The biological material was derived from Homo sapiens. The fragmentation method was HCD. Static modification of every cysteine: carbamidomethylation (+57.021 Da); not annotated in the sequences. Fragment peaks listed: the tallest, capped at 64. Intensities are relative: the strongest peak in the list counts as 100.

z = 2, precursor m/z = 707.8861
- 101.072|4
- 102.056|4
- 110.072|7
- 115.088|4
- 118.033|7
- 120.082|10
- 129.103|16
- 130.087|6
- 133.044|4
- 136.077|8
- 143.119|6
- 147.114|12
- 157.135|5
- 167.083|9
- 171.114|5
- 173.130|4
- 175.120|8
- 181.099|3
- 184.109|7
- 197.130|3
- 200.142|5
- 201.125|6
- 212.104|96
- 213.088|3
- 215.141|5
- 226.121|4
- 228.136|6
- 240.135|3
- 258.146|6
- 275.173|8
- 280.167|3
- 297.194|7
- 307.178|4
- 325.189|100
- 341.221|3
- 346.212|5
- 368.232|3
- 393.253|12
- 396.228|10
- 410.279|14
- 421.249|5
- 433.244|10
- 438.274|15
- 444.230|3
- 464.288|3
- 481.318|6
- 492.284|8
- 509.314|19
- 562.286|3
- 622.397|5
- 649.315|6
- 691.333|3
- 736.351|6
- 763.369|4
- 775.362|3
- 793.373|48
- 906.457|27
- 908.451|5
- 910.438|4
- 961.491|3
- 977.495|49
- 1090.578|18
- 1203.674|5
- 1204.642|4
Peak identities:
- 147.11: y1 +K
- 275.17: y2 +Q
- 346.21: y3 +A
- 433.24: y4 +S
- 562.29: y5 +E
- 649.32: y6 +S
- 736.35: y7 +S
- 793.37: y8 +G
- 906.46: y9 +I
- 977.50: y10 +A
- 1090.58: y11 +I
- 1203.67: y12 +L
- 212.10: b2 +PN
- 325.19: b3 +L
- 438.27: b4 +I
- 509.31: b5 +A
- 622.40: b6 +I
- 129.10: y1-H2O
- 130.09: y1-NH3
- 258.15: y2-NH3
- 775.36: y8-H2O
- 307.18: b3-H2O
- 421.25: b4-NH3
- 492.28: b5-NH3
- 184.11: a2
- 297.19: a3
- 410.28: a4
- 481.32: a5
- 143.12: IG-CO internal
- 171.11: IG internal
- 200.14: NL-CO internal
- 228.14: NL internal
- 341.22: NLI internal
- 101.07: immonium Q
- 102.06: immonium E
Proposed peptide: PNLIAIGSSESAQK (firm)
Mods: none | Elemental formula: C60H103N17O22 | Precursor mass error: +8.0 ppm | Backbone bonds with an ion: 12 of 13 | From protein: N(G),N(G)-dimethylarginine dimethylaminohydrolase 1 (DDAH1, O94760) | Precursor neutral mass: 1413.758 Da